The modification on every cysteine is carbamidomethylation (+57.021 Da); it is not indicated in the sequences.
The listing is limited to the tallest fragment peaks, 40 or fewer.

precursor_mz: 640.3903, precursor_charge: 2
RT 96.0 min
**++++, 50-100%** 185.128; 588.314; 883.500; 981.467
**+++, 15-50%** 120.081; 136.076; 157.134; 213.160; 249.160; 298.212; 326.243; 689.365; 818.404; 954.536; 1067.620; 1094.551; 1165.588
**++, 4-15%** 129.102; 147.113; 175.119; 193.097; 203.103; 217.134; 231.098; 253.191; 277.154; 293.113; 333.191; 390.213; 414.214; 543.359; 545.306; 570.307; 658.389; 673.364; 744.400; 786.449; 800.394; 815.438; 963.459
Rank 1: VLLAPQDVVVAR
P(correct): 99%
Chemical formula: C58H102N16O16; Theoretical neutral mass: 1278.7660 Da; Share of listed intensity explained: 25%; Bonds covered: 7 of 11; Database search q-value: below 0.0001; From protein: Inactive tyrosine-protein kinase 7 (Ptk7, A0A8I6ALM9); Protein positions: 236-247; Precursor neutral mass: 1278.766 Da
Assignments: 175.119 y1, 543.359 y5, 658.389 y6, 786.449 y7, 883.500 y8, 954.536 y9, 1067.620 y10, 213.160 b2, 326.243 b3
Further peaks fit a co-eluting peptide: IALYETPTGWK (2+), giving 147.113 y1, 185.128 b2, 298.212 b3, 333.191 y2, 390.213 y3, 588.314 y5, 689.365 y6, 818.404 y7, 981.467 y8, 1094.551 y9, 1165.588 y10

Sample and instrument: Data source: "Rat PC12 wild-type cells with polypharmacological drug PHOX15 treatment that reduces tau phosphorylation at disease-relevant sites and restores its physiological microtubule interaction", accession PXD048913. The sample originates from Rattus norvegicus. Digestion: trypsin. The experiment used Q Exactive as its mass spectrometer.